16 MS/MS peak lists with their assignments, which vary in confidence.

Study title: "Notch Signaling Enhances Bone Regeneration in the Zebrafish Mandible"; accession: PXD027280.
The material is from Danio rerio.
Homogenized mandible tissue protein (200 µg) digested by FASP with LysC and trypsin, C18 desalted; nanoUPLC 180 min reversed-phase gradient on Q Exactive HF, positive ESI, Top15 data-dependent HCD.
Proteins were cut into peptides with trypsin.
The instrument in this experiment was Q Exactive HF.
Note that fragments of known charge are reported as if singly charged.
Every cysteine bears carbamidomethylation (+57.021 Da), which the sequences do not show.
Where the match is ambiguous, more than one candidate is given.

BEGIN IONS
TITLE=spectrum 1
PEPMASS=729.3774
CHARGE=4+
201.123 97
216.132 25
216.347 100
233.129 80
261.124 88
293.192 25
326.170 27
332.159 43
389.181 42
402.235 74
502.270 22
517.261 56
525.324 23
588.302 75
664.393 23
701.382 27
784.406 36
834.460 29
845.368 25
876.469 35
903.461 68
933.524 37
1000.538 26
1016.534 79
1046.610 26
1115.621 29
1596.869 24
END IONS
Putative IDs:
* SLPYPDLETFAIDLSHVLAMIADGPTK (fairly confident)
Explained peaks:
201.123,b2
233.129,int. PY-CO
261.124,int. PY
326.170,int. PDL
402.235,y4
517.261,y5
588.302,y6
701.382,y7
784.406,y15^2
876.469,y17^2
903.461,y9
1000.538,y19^2
1016.534,y10
1115.621,y11

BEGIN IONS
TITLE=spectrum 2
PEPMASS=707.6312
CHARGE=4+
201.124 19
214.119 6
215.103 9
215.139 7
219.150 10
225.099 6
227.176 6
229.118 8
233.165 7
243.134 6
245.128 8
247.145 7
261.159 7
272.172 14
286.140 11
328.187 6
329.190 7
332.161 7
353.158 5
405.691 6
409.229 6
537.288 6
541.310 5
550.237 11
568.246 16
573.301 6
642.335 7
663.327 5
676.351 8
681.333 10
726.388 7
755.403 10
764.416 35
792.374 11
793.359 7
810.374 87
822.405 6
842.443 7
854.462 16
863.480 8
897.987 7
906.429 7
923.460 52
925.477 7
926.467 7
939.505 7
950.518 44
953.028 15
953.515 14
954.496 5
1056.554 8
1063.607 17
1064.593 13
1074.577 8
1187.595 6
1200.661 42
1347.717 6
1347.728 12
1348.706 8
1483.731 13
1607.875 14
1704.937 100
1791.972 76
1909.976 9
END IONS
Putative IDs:
* SHQNTIEILSPFLFHLSVGGIQHPR (confident)
Explained peaks:
201.124,int. LS
214.119,int. VGG
215.139,int. TI
225.099,b2
227.176,int. IL
233.165,int. FL-CO
243.134,int. IE
245.128,int. PF
261.159,int. FL
272.172,y2
332.161,b6-H2O^2
353.158,b3
405.691,b7^2
409.229,y3
537.288,y4
550.237,b5-H2O
568.246,b5
663.327,b6-H2O
681.333,b6
764.416,y7
810.374,b7
863.480,y8
906.429,b8-NH3
923.460,b8
939.505,b16^2
950.518,y9
953.028,y17^2
1063.607,y10
1200.661,y11
1347.728,y12
1607.875,y14
1704.937,y15
1791.972,y16

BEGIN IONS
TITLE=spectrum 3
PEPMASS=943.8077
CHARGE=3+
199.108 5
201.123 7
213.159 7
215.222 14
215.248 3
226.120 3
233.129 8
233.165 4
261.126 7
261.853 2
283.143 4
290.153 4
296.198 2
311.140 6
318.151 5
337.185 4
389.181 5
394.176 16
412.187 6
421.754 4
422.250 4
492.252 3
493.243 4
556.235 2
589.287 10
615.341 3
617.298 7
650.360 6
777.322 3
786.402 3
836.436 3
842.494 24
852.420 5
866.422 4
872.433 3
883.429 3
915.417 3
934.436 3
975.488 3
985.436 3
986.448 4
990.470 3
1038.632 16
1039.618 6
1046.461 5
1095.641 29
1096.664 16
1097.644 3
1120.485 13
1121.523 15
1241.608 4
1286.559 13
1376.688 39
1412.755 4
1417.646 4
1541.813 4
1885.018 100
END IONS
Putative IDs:
* IVSYHTSGCDPSIM[Oxidation]GIGPVPAITEALK (tentative)
Explained peaks:
213.159,b2
318.151,int. IM[Oxidation]G
421.754,y8^2
842.494,y8
1038.632,y10
1095.641,y11
1120.485,b10
1286.559,b12-H2O
1412.755,y14
1417.646,b13

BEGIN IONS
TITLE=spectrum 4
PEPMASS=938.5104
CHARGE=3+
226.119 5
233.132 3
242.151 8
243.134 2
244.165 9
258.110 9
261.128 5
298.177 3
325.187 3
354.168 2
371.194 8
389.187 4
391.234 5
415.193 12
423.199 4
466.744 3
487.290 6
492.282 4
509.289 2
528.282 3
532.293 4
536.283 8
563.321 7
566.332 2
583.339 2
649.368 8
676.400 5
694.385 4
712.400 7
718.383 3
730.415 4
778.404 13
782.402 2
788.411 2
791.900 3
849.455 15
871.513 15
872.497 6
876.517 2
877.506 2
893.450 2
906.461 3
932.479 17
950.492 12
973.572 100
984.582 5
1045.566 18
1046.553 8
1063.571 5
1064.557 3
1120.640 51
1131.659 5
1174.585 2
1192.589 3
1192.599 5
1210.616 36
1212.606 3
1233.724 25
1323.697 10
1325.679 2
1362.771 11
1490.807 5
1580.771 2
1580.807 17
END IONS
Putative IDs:
* ADVHLLEATLM[Oxidation]LQELFPSILATFPK (confident)
Explained peaks:
233.132,int. LM[Oxidation]-CO
242.151,int. LQ
243.134,int. LE
244.165,y2
258.110,int. QE
261.128,int. LM[Oxidation]
298.177,int. PSI
325.187,b6^2
371.194,int. LQE
389.187,int. M[Oxidation]LQ
391.234,y3
423.199,b4
466.744,b9-H2O^2
487.290,y9^2
492.282,y4
532.293,b10^2
536.283,b5
563.321,y5
649.368,b6
676.400,y6
778.404,b7
849.455,b8
876.517,y8
932.479,b9-H2O
950.492,b9
973.572,y9
1045.566,b10-H2O
1063.571,b10
1120.640,y10
1192.599,b11-H2O
1210.616,b11
1233.724,y11
1323.697,b12
1362.771,y12
1580.807,b14

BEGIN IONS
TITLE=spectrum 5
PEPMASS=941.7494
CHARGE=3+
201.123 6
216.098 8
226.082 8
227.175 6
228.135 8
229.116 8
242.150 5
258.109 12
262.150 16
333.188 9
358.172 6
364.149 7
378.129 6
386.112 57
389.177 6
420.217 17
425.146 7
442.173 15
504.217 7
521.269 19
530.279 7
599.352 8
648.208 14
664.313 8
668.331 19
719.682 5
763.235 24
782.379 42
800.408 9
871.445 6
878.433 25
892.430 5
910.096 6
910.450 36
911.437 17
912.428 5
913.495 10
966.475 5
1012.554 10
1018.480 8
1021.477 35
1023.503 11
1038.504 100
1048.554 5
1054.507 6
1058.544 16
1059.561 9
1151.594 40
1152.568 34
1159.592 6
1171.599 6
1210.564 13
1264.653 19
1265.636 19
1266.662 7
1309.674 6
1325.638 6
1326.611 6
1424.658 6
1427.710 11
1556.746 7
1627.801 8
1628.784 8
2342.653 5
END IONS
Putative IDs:
* [Gln->pyro-Glu]-QNCFDDFQSAAEYLIQQNFTSASR (confident)
Explained peaks:
216.098,int. QS
226.082,b2
227.175,int. LI
242.150,int. IQ
262.150,y2
333.188,y3
358.172,int. QSAA
364.149,int. AEY
378.129,int. FDD
386.112,b3
420.217,y4
521.269,y5
648.208,b5
668.331,y6
763.235,b6
782.379,y7
892.430,y8-H2O
910.450,y8
1021.477,y9-NH3
1038.504,y9
1151.594,y10
1210.564,y21-H2O^2
1264.653,y11
1427.710,y12
1556.746,y13
1627.801,y14

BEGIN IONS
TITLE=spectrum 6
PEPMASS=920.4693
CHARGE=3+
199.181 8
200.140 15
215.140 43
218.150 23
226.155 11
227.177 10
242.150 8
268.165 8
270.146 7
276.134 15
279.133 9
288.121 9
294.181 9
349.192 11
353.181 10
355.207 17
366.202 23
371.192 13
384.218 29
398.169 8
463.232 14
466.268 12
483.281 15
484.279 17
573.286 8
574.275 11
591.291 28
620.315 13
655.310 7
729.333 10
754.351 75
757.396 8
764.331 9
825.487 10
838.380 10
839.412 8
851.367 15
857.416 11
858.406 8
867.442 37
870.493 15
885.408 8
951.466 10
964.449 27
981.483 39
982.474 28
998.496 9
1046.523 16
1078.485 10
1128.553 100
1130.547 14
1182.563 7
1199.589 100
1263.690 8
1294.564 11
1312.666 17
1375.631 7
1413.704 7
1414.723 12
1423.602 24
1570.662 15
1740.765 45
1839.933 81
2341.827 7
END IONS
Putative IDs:
* TLSSIATTLADNSATLAFNLYQNMAK (fairly confident)
Explained peaks:
200.140,y2-H2O
215.140,b2
218.150,y2
349.192,y3
371.192,b4-H2O
463.232,y4
484.279,b5-H2O
574.275,y5-NH3
591.291,y5
754.351,y6
867.442,y7
870.493,b9-H2O
964.449,y8-NH3
981.483,y8
1128.553,y9
1182.563,y10-NH3
1199.589,y10
1312.666,y11
1413.704,y12

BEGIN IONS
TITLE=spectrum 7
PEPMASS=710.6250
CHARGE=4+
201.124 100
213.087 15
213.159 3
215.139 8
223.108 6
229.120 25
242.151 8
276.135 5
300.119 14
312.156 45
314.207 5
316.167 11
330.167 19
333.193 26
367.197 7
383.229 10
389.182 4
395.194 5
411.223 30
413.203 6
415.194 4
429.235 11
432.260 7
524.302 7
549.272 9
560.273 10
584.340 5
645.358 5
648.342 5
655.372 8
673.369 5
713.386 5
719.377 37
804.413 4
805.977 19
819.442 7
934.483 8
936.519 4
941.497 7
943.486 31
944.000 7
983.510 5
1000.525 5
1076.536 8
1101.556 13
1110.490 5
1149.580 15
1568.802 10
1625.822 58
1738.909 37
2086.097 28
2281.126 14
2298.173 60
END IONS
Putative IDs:
* DLTVLPDSLFLGPHETHLQFFVWK (fairly confident)
Explained peaks:
201.124,a2
213.087,int. PD
213.159,int. VL
215.139,int. LT
229.120,b2
242.151,int. LQ
276.135,int. QF
300.119,int. PDS
312.156,b3-H2O
314.207,int. LTV
316.167,y2-NH3
330.167,b3
333.193,y2
411.223,b4-H2O
413.203,int. LPDS
429.235,b4
432.260,y3
524.302,b5-H2O
560.273,int. PDSLF
804.413,y20^3
934.483,y15-H2O^2
943.486,y15^2
1149.580,y19^2
1568.802,y12
1625.822,y13
1738.909,y14
2086.097,y17
2281.126,y19-NH3
2298.173,y19

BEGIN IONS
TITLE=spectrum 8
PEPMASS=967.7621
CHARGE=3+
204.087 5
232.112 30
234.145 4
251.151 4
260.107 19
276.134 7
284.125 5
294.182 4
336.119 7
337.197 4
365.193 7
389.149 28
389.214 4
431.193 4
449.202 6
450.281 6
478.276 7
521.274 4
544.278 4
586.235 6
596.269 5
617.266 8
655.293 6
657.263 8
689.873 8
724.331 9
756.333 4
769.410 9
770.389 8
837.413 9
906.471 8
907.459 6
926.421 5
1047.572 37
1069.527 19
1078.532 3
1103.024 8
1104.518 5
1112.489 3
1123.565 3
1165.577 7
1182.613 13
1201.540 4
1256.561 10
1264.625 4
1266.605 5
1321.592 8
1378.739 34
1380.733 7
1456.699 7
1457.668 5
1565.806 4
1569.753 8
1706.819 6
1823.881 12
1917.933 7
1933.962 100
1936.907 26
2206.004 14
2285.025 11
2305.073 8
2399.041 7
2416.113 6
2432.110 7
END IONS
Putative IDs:
* CVELDCWDGSDGEPVIYHGYTLTSK (fairly confident)
Explained peaks:
232.112,a2
234.145,y2
260.107,b2
284.125,int. GEP
389.149,b3
617.266,b5
689.873,y12^2
769.410,y7
906.471,y8
1069.527,y9
1182.613,y10
1321.592,y23^2
1378.739,y12
1823.881,y17
2285.025,y20

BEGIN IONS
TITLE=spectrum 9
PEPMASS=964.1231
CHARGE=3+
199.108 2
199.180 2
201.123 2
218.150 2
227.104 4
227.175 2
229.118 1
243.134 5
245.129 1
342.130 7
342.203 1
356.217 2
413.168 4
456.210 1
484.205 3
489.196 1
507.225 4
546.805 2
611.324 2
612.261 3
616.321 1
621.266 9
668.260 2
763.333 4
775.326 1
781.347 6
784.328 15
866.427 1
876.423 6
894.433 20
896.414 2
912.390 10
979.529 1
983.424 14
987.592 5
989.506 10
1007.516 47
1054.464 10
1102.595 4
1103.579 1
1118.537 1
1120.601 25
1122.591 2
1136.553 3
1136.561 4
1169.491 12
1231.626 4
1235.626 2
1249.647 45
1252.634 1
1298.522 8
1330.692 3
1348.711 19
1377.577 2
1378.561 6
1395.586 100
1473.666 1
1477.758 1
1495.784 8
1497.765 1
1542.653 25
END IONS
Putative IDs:
* EGNEHTLLLIEVFPEDAAQYNCEAK (confident)
Explained peaks:
199.108,int. PE-CO
199.180,int. LL-CO
201.123,y2-NH3
218.150,y2
227.104,int. PE
227.175,int. LL
229.118,int. EV
243.134,int. IE
245.129,int. FP
342.130,int. PED
342.203,int. IEV
356.217,int. LIE
413.168,int. PEDA
484.205,int. PEDAA
489.196,int. FPED
507.225,y4
612.261,int. PEDAAQ
616.321,b11-H2O^2
621.266,y5
668.260,b6
763.333,b7-H2O
781.347,b7
784.328,y6
876.423,b8-H2O
894.433,b8
912.390,y7
983.424,y8
989.506,b9-H2O
1007.516,b9
1054.464,y9
1102.595,b10-H2O
1103.579,b10-NH3
1120.601,b10
1169.491,y10
1231.626,b11-H2O
1249.647,b11
1298.522,y11
1330.692,b12-H2O
1348.711,b12
1377.577,y12-H2O
1378.561,y12-NH3
1395.586,y12
1477.758,b13-H2O
1495.784,b13
1542.653,y13

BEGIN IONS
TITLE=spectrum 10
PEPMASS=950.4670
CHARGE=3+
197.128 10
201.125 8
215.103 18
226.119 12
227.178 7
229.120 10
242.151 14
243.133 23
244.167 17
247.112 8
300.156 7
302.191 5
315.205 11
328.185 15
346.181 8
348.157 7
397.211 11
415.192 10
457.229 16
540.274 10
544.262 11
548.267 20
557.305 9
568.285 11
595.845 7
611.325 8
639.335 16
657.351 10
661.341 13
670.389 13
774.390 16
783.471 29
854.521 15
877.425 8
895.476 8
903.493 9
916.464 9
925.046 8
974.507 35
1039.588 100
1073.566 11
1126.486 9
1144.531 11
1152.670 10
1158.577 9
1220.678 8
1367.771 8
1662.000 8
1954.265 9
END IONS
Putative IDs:
* M[Oxidation]VVEWLSDPADELQFVAEILSQDAK (fairly confident)
Explained peaks:
201.125,y2-NH3
247.112,b2
300.156,int. VAE
328.185,int. VVE
346.181,b3
548.267,y5
661.341,y6
774.390,b6
903.493,y8
974.507,y9
1073.566,y10
1144.531,b10

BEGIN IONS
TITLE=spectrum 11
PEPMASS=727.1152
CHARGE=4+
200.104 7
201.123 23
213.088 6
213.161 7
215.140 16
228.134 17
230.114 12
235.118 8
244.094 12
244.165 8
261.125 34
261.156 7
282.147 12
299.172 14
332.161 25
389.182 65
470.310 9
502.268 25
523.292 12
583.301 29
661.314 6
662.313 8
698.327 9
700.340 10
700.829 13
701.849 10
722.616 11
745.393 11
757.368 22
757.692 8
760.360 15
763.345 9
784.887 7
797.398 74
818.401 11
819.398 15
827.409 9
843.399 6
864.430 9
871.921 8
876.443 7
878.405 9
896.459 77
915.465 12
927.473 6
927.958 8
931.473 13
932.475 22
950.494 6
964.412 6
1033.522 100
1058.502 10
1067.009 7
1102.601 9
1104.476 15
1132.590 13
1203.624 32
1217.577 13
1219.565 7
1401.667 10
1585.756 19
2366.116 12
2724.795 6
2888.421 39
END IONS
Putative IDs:
* QAVQLPHGEDLNDWVAVHVVDFFNR (fairly confident)
Explained peaks:
200.104,b2
228.134,int. VQ
235.118,int. PH
282.147,b3-NH3
299.172,b3
523.292,b5-NH3
583.301,y4
698.327,y5
700.340,b13-H2O^2
700.829,b13-NH3^2
722.616,parent-H2O^4
797.398,y6
843.399,b15-NH3^2
896.459,y7
927.958,b17-H2O^2
1033.522,y8
1058.502,b10-NH3
1132.590,y9
1203.624,y10
1585.756,b14-H2O
2366.116,y20

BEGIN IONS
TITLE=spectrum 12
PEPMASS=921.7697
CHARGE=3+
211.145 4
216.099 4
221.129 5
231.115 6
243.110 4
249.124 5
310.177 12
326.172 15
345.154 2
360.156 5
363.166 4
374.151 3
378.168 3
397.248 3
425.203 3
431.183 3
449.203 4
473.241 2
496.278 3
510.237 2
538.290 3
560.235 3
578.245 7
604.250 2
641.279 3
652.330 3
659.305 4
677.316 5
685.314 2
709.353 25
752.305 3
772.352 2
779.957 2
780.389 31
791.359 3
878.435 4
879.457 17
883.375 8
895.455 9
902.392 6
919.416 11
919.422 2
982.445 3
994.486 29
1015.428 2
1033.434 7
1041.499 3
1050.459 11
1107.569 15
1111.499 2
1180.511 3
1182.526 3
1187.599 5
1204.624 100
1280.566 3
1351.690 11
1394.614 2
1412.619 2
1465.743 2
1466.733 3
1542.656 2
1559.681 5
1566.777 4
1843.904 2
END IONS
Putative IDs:
* FTEAEVNQMFTNFPLDVAGNLDYK (confident)
Explained peaks:
211.145,int. PL
216.099,int. TN
221.129,a2
231.115,b2-H2O
243.110,int. NQ
249.124,b2
310.177,y2
326.172,int. PLD
345.154,int. FTN-H2O
360.156,b3-H2O
363.166,int. FTN
374.151,int. NQM
378.168,b3
425.203,y3
449.203,b4
473.241,int. FPLD
496.278,int. PLDVA
510.237,int. FTNF
538.290,y4
560.235,b5-H2O
578.245,b5
652.330,y5
659.305,b6-H2O
677.316,b6
709.353,y6
780.389,y7
791.359,b7
879.457,y8
902.392,b8-NH3
919.416,b8
994.486,y9
1033.434,b9-NH3
1050.459,b9
1107.569,y10
1180.511,b10-NH3
1187.599,y11-NH3
1204.624,y11
1280.566,b11-H2O
1351.690,y12
1394.614,b12-H2O
1412.619,b12
1465.743,y13
1542.656,b13-NH3
1559.681,b13
1566.777,y14

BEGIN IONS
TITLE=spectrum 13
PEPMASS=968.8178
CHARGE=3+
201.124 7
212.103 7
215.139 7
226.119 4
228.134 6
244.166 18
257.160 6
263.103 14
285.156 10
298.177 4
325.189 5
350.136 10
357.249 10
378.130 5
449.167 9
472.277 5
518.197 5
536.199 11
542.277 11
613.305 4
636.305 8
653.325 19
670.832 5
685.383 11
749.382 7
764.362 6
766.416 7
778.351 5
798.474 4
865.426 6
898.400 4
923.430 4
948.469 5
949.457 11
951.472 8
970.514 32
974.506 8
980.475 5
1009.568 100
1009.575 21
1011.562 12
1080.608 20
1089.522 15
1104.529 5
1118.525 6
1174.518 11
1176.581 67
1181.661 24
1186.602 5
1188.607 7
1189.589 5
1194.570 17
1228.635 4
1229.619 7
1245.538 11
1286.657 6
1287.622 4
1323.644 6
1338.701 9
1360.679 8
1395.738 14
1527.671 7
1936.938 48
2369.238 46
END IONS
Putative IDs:
* ADFDSPDINLGHNIDVTAPNLNVDLPK (fairly confident)
Explained peaks:
244.166,y2
285.156,int. NLG
325.189,int. PNL
350.136,int. FDS
357.249,y3
378.130,int. DFD
449.167,b4
472.277,y4
536.199,b5
653.325,int. PNLNVD
685.383,y6
798.474,y7
1009.568,y9
1080.608,y10
1181.661,y11
1228.635,y23^2
1395.738,y13
2369.238,y22

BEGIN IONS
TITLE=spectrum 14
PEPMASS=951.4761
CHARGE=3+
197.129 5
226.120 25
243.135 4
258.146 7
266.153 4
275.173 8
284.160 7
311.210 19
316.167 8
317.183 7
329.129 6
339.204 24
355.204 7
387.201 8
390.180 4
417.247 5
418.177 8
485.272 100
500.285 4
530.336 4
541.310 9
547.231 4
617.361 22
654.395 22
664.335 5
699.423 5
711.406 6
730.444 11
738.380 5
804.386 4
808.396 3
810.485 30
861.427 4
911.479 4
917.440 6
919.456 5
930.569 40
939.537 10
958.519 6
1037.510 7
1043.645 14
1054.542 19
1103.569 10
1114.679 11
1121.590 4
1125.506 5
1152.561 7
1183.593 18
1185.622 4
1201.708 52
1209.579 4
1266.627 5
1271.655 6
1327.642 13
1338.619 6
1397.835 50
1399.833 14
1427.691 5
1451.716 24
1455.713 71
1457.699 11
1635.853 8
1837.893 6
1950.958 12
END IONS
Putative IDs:
* SAVCPAFALWDGELLTHSGLEIPAGLQ (fairly confident)
Explained peaks:
243.135,y2-NH3
258.146,b3
317.183,y3
390.180,a4
418.177,b4
485.272,y5
1121.590,y11

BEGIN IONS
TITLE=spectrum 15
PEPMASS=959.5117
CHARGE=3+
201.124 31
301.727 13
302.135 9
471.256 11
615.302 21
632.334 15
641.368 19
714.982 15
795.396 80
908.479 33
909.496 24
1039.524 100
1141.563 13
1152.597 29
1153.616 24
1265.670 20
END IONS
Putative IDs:
* SLIAAQGPLPNTTAEFLLMLYQQQTK (fairly confident)
Explained peaks:
201.124,b2
302.135,int. TAE
615.302,y5-NH3
632.334,y5
641.368,b7
795.396,y6
908.479,y7
1039.524,y8
1152.597,y9
1265.670,y10

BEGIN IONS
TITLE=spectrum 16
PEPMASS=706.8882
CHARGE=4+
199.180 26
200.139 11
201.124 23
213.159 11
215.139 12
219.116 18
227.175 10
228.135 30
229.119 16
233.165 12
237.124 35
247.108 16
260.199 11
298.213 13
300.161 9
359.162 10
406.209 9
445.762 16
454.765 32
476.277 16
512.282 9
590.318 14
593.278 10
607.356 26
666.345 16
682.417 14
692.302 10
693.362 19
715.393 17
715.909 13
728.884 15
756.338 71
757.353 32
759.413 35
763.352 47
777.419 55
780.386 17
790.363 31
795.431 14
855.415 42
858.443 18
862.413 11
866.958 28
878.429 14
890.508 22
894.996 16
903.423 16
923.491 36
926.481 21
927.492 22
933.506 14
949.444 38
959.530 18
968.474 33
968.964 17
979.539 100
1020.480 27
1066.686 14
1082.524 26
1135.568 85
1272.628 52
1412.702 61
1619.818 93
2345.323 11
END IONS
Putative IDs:
* AVHSVLSTLALLYALHGVAQNSGDFLK (confident)
Explained peaks:
199.180,int. LL-CO
201.124,int. LS
213.159,int. VL
215.139,int. TL
227.175,int. LL
228.135,int. GVA
260.199,y2
298.213,int. LAL
445.762,b9-H2O^2
454.765,b9^2
607.356,b6
666.345,y6
693.362,y13^2
728.884,y14^2
763.352,y7-NH3
777.419,b8-H2O
780.386,y7
795.431,b8
858.443,y16-NH3^2
866.958,y16^2
890.508,b9-H2O
923.491,y17^2
979.539,b10
1135.568,y11
1272.628,y12
1619.818,y15